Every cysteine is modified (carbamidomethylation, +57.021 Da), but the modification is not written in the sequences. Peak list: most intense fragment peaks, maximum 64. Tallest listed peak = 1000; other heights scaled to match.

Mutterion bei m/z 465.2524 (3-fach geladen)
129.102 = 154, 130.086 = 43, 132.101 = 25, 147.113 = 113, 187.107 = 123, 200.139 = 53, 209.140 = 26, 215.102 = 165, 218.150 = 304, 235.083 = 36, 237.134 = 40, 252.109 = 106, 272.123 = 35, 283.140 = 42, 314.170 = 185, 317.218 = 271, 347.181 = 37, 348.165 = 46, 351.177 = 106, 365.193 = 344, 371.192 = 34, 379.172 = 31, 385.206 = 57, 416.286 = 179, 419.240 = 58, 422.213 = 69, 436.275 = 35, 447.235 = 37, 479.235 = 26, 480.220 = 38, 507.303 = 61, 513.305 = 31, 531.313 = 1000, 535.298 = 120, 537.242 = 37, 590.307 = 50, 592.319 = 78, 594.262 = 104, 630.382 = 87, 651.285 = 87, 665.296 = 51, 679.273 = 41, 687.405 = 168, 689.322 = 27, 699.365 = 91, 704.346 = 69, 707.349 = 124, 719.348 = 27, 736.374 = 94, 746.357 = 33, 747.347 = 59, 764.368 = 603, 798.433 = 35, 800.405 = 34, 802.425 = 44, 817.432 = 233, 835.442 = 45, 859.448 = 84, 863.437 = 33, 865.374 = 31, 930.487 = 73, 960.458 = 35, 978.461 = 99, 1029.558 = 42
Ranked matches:
1) INHVAGDGVDVVAK (prob. 0.99)
Monoisotopic mass: 1392.7361 Da; Error: -0.5 ppm; Bond coverage: 11 of 13; Order taken from the database: I1-H3
Identified fragments:
* 147.113 = y1
* 218.150 = y2
* 317.218 = y3
* 416.286 = y4
* 531.313 = y5
* 630.382 = y6
* 687.405 = y7
* 802.425 = y8
* 859.448 = y9
* 930.487 = y10
* 1029.558 = y11
* 365.193 = b3
* 535.298 = b5
* 592.319 = b6
* 707.349 = b7
* 764.368 = b8
* 863.437 = b9
* 978.461 = b10
* 129.102 = y1-H2O
* 130.086 = y1-NH3
* 513.305 = y5-H2O
* 347.181 = b3-H2O
* 348.165 = b3-NH3
* 447.235 = b4-NH3
* 746.357 = b8-H2O
* 747.347 = b8-NH3
* 960.458 = b10-H2O
* 200.139 = a2
* 507.303 = a5
* 736.374 = a8
* 835.442 = a9
* 187.107 = internal VD-CO
* 209.140 = internal HV-CO
* 215.102 = internal VD
* 237.134 = internal HV
* 252.109 = internal NH
* 272.123 = internal DGV
* 314.170 = internal VDV
* 351.177 = internal NHV
* 371.192 = internal GVDV
* 385.206 = internal DVVA
* 422.213 = internal NHVA

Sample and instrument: Sample: Schaalia odontolytica. The study asks how association with the ultrasmall epibiont Saccharibacteria (TM7) changes its host bacterium Schaalia odontolytica XH001 and its ability to induce periodontal inflammation. Cell wall proteomes of XH001 cultures with and without the TM7 epibiont (5 biological replicates each) were compared by nanoLC-MS/MS. Sample conditions: material: cell wall; medium: brain heart infusion (BHI) broth; time: 24 h growth; extract: mutanolysin-released cell wall proteins. Cleaved with trypsin. These spectra were measured on Orbitrap Fusion.